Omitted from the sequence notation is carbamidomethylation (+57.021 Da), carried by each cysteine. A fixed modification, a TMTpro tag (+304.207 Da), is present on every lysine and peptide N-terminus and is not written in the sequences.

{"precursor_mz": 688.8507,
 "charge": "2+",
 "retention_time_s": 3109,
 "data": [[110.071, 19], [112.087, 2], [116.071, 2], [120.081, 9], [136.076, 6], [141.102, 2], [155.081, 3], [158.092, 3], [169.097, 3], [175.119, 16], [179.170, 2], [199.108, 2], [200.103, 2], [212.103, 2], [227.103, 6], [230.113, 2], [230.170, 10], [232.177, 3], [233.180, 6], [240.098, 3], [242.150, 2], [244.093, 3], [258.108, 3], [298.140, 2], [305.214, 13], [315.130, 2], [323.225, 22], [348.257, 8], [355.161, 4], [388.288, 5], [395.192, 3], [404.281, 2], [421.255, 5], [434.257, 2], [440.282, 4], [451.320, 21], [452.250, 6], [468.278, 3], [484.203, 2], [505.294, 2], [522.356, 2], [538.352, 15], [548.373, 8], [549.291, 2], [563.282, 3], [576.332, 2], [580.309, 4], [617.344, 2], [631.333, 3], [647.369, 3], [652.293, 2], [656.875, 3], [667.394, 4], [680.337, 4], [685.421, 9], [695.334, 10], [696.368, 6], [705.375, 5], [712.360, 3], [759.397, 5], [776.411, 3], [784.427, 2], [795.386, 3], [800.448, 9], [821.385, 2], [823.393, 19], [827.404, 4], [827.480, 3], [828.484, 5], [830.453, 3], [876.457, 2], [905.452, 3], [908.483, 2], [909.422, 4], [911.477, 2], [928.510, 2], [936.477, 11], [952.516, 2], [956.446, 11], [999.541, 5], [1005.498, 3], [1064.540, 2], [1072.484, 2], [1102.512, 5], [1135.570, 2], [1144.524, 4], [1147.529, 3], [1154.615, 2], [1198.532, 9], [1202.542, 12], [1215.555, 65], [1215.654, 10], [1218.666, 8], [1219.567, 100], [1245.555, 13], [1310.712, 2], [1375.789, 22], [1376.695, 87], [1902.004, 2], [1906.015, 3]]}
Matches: {"YNNMEFVR": "90%"}
Elemental formula: C55[13C]7H94N14[15N]2O17S
Error: -0.8 ppm
Matched intensity: 24%
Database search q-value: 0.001
Neutral mass: 1375.687 Da
Residues whose order the peaks leave open: F6-V7
Labelled peaks:
mz,ion
112.087,imm R-NH3
120.081,imm F
136.076,imm Y
158.092,y1-NH3
175.119,y1
305.214,whole tag
421.255,y3
440.282,a1
468.278,b1
680.337,p-NH3++
696.368,b3
795.386,y6
827.404,b4
909.422,y7
956.446,b5
1376.695,p

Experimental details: Origin (species): Rattus norvegicus. Experimental condition: material: hippocampus; time: aged (70 weeks old at start); tmt mix: ethanol gavage and water gavage rats; fraction: 24. Digestion protease: trypsin. The instrument used was Q Exactive HF.